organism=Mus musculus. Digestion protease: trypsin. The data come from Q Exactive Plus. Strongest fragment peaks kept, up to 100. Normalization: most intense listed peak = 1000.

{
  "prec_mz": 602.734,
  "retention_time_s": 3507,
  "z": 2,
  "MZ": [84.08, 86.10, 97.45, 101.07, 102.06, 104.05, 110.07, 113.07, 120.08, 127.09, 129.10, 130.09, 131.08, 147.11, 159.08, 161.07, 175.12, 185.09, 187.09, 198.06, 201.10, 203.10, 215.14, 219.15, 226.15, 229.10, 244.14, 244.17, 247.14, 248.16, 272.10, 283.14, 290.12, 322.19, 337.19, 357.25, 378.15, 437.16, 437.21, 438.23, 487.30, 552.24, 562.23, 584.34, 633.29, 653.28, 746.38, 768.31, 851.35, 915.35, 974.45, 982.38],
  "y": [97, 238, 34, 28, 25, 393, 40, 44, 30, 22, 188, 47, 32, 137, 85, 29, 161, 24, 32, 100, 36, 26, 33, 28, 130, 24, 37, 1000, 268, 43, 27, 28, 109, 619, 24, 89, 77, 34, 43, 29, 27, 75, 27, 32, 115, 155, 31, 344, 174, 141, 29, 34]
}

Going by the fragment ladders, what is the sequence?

For precursor m/z 602.734 and charge 2+: neutral mass 1203.453 Da.

y ions read from the C-terminal end; the starting point is water plus a proton (19.018):
y1 175.12: +156.10 = R
y2 322.19: +147.07 = F
y3 437.21: +115.02 = D
y4 552.24: +115.03 = D
y5 653.28: +101.04 = T
y6 768.31: +115.03 = D
y7 915.35: +147.04 = M(+15.99)
End of the y ladder to MH+: 289.11 = residues left unassigned

b-ion series, N-terminus onward, starting at 1.007 (a proton):
b2 159.08: +158.07 = possibly A + S, or G + T (order not shown)
b3 290.12: +131.04 = M
b4 437.16: +147.04 = M(+15.99)

What the steps support is {158.07}MM[Oxidation]DTDDFR; they leave the rest open.

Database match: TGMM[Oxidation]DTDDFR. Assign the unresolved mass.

Gap 158.07 -> TG (158.069)
Calculated mass 1203.454 Da; observed 1203.453 Da.

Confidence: 0.99
Labelled peaks:
104.05,imm(M)
120.08,imm(F)
131.08,a2
159.08,b2
175.12,y1
272.10,b3-H2O
290.12,b3
322.19,y2
437.16,b4
437.21,y3
552.24,y4
653.28,y5
768.31,y6
851.35,y7-CH4SO
915.35,y7
982.38,y8-CH4SO